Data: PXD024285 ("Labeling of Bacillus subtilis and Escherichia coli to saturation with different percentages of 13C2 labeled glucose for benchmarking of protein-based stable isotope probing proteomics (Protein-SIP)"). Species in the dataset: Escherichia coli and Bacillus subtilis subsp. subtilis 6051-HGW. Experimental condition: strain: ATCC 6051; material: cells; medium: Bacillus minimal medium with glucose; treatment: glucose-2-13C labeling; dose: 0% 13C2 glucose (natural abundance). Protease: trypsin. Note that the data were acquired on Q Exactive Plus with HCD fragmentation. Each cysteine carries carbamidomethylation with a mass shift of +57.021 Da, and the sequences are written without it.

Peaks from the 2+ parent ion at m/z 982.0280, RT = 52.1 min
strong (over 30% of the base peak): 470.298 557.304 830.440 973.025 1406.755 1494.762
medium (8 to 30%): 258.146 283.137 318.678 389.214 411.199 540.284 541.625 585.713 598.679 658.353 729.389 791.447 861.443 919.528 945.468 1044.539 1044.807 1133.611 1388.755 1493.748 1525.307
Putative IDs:
  KLLDGTYKVDTATPANQK	99%
PTMs: none
Elemental formula: C86H143N23O29
Calculated mass: 1962.0422 Da
Intensity explained: 87%
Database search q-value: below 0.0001
Protein match: Flagellin (hag, P02968)
Protein positions: 136-153
Taxon: Bacillus subtilis
Observed mass: 1962.041 Da
Order taken from the database: K1-L2, L3-D4, G5-K8, P14-A15, N16-K18
Fragment annotation: 258.146 [y2-NH3] | 389.214 [y3] | 411.199 [internal PANQ] | 470.298 [b4] | 540.284 [y5-NH3] | 557.304 [y5] | 658.353 [y6] | 729.389 [y7] | 830.440 [y8] | 861.443 [y16²⁺] | 919.528 [b8] | 945.468 [y9] | 973.025 [prec-H2O²⁺] | 1044.539 [y10] | 1133.611 [b10] | 1388.755 [b13-H2O] | 1406.755 [b13] | 1493.748 [y14] | 1494.762 [y14+i]